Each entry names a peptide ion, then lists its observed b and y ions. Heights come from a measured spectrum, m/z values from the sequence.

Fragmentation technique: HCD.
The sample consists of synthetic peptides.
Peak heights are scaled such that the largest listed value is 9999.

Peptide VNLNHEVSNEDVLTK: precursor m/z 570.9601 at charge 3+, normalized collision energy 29
147.113, 1523 y1;
214.119, 3591 b2;
248.160, 3674 y2;
327.203, 169 b3;
354.177, 1031 b6++;
361.245, 2785 y3;
460.313, 2313 y4;
568.770, 153 b10++;
575.340, 2632 y5;
578.305, 534 b5;
626.284, 581 b11++;
635.817, 3069 y11++;
675.818, 296 b12++;
692.839, 2546 y12++;
704.383, 2033 y6;
707.347, 2744 b6;
732.360, 290 b13++;
749.381, 4055 y13++;
806.402, 9999 y14++;
806.416, 9999 b7;
818.425, 2276 y7;
893.448, 270 b8;
905.457, 4753 y8;
1004.526, 2243 y9;
1007.490, 194 b9;
1133.568, 1875 y10;
1251.560, 829 b11;
1270.627, 704 y11

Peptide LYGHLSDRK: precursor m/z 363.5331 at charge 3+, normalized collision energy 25
147.113, 695 y1;
277.155, 220 b2;
303.214, 345 y2;
309.682, 103 y5++;
378.212, 2580 y6++;
406.722, 3925 y7++;
418.241, 170 y3;
471.235, 756 b4;
488.254, 9999 y8++;
505.273, 1691 y4;
618.357, 1760 y5

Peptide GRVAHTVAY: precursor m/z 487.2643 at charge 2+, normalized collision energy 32
182.081, 2185 y1;
214.130, 135 b2;
253.118, 1632 y2;
261.151, 3723 b5++;
311.675, 9999 b6++;
361.209, 2137 b7++;
384.235, 514 b4;
396.727, 2003 b8++;
521.294, 3022 b5;
622.342, 2004 b6;
721.410, 910 b7;
792.448, 517 b8

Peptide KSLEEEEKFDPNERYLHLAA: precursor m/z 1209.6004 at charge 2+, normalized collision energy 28
411.235, 1810 y4;
458.261, 588 b4;
524.319, 232 y5;
587.304, 647 b5;
716.346, 1044 b6;
843.484, 752 y7;
845.389, 1489 b7;
947.945, 187 b15++;
973.484, 2057 b8;
980.974, 209 y16++;
1004.487, 598 b16++;
1045.495, 427 y17++;
1073.016, 3081 b17++;
1102.037, 554 y18++;
1120.552, 1686 b9;
1129.558, 4943 b18++;
1145.553, 2102 y19++;
1165.077, 3598 b19++;
1183.622, 9999 y10;
1235.579, 5776 b10;
1298.649, 806 y11;
1445.717, 505 y12